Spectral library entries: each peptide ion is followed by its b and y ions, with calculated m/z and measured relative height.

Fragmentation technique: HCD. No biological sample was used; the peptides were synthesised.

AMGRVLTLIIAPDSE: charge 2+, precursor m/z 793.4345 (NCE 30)
148.060	7	y1
235.092	10	y2
350.119	4	y3
416.207	1	b4
421.749	5	b8(2+)
447.172	100	y4
478.292	5	b9(2+)
518.209	41	y5
534.834	2	b10(2+)
628.360	3	b6
631.293	2	y6
719.908	2	b14(2+)
729.408	3	b7
744.377	1	y7
842.492	16	b8
955.576	31	b9
1068.660	36	b10
1139.697	65	b11
1351.777	1	b13

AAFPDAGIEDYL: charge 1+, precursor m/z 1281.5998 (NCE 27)
573.267	19	b6
630.288	15	b7
743.372	24	b8
780.377	7	y7
872.415	9	b9
987.442	14	b10
992.457	100	y9
1139.526	15	y10
1150.505	13	b11

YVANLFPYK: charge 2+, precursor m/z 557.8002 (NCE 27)
147.113	3	y1
263.139	32	b2
310.176	2	y2
334.176	4	b3
407.229	34	y3
448.219	2	b4
554.297	14	y4
561.303	2	b5
667.381	5	y5
781.424	13	y6
852.461	100	y7
951.530	9	y8